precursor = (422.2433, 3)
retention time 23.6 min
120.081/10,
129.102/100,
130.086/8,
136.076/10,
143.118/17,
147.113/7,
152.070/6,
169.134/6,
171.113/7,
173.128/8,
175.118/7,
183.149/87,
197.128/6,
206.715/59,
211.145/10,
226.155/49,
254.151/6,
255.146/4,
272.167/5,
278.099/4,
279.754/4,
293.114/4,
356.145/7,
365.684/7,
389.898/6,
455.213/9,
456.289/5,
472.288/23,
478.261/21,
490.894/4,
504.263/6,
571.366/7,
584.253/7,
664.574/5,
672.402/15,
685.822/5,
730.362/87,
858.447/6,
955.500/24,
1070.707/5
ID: VPIPKPEEVEK, probability 0.99
Elemental formula: C58H97N13O18
Calculated monoisotopic mass: 1263.7075 Da
Error: +0.5 ppm
Explained intensity: 45%
Cleavages seen: 6 of 10
Protein match: Oxidative cyclase (PF0041, Q8U4N9)
Organism: Pyrococcus furiosus
Observed mass: 1263.708 Da
Stretches of unproven order: V1-P2, P6-E7, E8-E10
Marked peaks:
129.102 → y1-H2O
730.362 → y6
955.500 → y8
478.261 → y8++
455.213 → int(PEEV)
130.086 → y1-NH3
365.684 → y6++
356.145 → int(PEE)
147.113 → y1
584.253 → int(PEEVE)
858.447 → y7
197.128 → b2
169.134 → a2
504.263 → y4

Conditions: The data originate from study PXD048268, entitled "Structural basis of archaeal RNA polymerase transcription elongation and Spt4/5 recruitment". Sample source (organism): Pyrococcus furiosus. Experimental condition: strain: HisOnly; material: His-tag affinity eluate from cell lysate; genotype: plasmid expressing 6xHis-tag only; treatment: pulldown bait: His-tag only (control); time: 12 hours growth; medium: half-strength SME with yeast extract, peptone, pyruvate; setting: 95 °C, anaerobic. Proteins were cut into peptides with trypsin. Instrument: Q Exactive HF.